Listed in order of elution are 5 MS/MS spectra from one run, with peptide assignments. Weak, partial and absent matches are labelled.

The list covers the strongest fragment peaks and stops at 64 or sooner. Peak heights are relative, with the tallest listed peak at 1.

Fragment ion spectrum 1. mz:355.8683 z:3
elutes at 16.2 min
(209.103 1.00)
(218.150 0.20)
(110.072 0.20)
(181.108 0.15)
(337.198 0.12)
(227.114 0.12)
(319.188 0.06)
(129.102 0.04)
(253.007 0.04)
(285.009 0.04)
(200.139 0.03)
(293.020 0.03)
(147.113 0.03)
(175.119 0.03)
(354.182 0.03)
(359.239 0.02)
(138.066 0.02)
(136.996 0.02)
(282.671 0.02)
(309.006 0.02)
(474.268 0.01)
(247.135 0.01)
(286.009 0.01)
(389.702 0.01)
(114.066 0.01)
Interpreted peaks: 175.119: y1+ +R, 359.239: y3+ +AL, 474.268: y4+ +D, 247.135: b4++, 354.182: b6++ +VD, 389.702: b7++ +A, 110.072: imm H
Proposed peptide: ARAH[+57.0215]VDALR
Assignment confidence: very low
Alternative assignments: [+57.0215]-ARAHVDALR - very low
The fragments leave the site open.

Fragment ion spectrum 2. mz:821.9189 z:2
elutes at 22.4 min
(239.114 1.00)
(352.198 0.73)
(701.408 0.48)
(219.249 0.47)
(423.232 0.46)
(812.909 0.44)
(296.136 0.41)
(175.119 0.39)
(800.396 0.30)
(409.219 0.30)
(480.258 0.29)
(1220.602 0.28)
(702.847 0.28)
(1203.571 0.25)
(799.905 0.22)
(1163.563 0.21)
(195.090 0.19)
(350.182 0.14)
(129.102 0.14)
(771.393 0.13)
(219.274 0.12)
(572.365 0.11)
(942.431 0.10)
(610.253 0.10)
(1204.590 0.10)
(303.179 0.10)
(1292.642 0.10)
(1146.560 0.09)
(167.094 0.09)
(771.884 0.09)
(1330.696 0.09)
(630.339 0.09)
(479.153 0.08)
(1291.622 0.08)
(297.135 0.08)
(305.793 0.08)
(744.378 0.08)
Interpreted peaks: 175.119: y1+ +R, 303.179: y2+ +Q, 572.365: y4+ +LR, 701.408: y5+ +E, 1220.602: y9+, 1291.622: y10+ +A, 771.393: y12++ +HL, 239.114: b2+ +TH, 352.198: b3+ +L, 423.232: b4+ +A, 942.431: b8+, 1203.571: y9-NH3+, 812.909: p-H2O++
Proposed peptide: THLAPYSD[+57.0215]ELRQR
Assignment confidence: low
Alternative assignments: TH[+57.0215]LAPYSDELRQR - very low
The fragments leave the site open.

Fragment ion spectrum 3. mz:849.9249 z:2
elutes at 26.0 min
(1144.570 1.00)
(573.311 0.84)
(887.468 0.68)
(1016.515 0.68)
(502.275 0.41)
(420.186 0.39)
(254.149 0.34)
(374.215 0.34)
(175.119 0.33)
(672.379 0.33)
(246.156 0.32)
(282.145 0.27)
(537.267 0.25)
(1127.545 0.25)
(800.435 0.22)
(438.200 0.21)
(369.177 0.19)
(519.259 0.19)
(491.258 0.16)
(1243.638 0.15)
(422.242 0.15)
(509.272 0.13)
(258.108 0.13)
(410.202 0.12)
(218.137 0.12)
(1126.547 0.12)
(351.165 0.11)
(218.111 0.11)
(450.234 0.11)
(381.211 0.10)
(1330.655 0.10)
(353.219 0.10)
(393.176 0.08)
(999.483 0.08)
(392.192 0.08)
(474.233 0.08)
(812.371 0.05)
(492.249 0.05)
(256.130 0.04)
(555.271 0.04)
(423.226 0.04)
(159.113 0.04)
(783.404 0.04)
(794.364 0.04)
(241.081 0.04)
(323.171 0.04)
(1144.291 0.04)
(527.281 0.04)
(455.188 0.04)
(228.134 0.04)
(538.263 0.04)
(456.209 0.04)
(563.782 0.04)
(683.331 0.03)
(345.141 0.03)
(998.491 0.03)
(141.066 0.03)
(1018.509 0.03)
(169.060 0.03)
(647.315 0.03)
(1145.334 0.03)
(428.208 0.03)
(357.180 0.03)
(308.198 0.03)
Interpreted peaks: 175.119: y1+ +R, 246.156: y2+ +A, 374.215: y3+ +Q, 502.275: y4+ +Q, 573.311: y5+ +A, 672.379: y6+ +V, 800.435: y7+ +Q, 887.468: y8+ +S, 1016.515: y9+ +E, 1144.570: y10+ +Q, 1243.638: y11+ +V, 169.060: b2+ +D[-18.0106]A, 282.145: b3+ +L, 369.177: b4+ +S, 456.209: b5+ +S, 555.271: b6+ +V, 683.331: b7+ +Q, 812.371: b8+ +E, 1126.547: b11+ +SQV, 783.404: y7-NH3+, 998.491: y9-H2O+, 999.483: y9-NH3+, 1127.545: y10-NH3+, 563.782: y10-H2O++, 351.165: b4-H2O+, 438.200: b5-H2O+, 537.267: b6-H2O+, 794.364: b8-H2O+, 141.066: a2+, 254.149: a3+, 527.281: a6+, 228.134: int(VQ), 258.108: int(QE), 345.141: int(QES)
Proposed peptide: D[-18.0106]ALSSVQESQVAQQAR
Assignment confidence: fairly high
Alternative assignments: n/a

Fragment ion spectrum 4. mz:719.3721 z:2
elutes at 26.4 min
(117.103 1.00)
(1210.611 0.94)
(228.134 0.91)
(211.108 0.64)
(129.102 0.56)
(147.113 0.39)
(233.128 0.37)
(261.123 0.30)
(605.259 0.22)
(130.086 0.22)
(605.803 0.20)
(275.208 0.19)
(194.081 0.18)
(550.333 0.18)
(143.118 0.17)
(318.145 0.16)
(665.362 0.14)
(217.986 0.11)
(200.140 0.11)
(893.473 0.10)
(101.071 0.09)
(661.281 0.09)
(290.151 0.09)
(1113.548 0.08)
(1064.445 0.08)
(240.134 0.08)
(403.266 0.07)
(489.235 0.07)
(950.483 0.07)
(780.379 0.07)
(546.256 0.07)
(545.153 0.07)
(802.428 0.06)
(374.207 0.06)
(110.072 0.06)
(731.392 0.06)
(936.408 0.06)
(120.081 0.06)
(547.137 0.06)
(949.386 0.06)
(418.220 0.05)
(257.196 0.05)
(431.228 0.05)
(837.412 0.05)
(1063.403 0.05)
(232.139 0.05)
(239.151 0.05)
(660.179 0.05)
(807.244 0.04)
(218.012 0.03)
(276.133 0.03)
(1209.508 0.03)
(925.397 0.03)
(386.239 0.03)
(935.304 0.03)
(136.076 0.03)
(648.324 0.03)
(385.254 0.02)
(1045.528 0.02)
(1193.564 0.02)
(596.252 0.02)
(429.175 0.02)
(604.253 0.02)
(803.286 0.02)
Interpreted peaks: 147.113: y1+ +K, 275.208: y2+ +K, 403.266: y3+ +Q, 550.333: y4+ +F, 665.362: y5+ +D, 837.412: y6+ +D[+57.0215], 1113.548: y8+ +YL, 1210.611: y9+ +P, 605.803: y9++, 228.134: b2+ +VQ, 129.102: y1-H2O+, 130.086: y1-NH3+, 257.196: y2-H2O+, 385.254: y3-H2O+, 386.239: y3-NH3+, 211.108: b2-NH3+, 200.140: a2+, 233.128: int(PY-CO), 261.123: int(PY), 276.133: int(FQ), 374.207: int(PYL), 546.256: int(PYLD[+57.0215]), 661.281: int(PYLD[+57.0215]D), 101.071: imm Q, 120.081: imm F, 136.076: imm Y
Proposed peptide: VQPYLD[+57.0215]DFQKK
Assignment confidence: medium
Alternative assignments: n/a

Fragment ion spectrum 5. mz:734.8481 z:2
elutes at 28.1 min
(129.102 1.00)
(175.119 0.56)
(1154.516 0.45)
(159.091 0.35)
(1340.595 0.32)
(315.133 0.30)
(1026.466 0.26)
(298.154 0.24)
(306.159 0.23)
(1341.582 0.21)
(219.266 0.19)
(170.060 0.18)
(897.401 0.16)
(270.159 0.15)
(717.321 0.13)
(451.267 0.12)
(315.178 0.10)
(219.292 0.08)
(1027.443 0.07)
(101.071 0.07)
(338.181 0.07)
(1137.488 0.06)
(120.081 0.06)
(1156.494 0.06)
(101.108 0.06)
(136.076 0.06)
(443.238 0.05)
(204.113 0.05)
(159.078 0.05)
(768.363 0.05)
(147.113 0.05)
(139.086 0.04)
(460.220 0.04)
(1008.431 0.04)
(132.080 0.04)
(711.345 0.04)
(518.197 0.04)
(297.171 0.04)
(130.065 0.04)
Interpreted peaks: 175.119: y1+ +R, 338.181: y2+ +Y, 451.267: y3+ +L, 768.363: y5+ +ME[+57.0215], 897.401: y6+ +E, 1026.466: y7+ +E, 1154.516: y8+ +Q, 1340.595: y9+ +W, 315.178: b2+ +KW, 443.238: b3+ +Q, 1008.431: y7-H2O+, 1137.488: y8-NH3+, 297.171: b2-H2O+, 298.154: b2-NH3+, 101.108: a1+, 101.071: imm Q, 136.076: imm Y, 159.091: imm W
Proposed peptide: KWQEEME[+57.0215]LYR
Assignment confidence: low
Alternative assignments: KWQEEM[+57.0215]ELYR - very low; KWQEE[+57.0215]MELYR - very low
The fragments leave the site open.

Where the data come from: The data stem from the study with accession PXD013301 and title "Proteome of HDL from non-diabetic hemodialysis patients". Source organism: Homo sapiens. The sample: material: HDL from plasma; clinical group: hemodialysis, non-diabetic. The peptides result from digestion with trypsin. The instrument used was Q Exactive.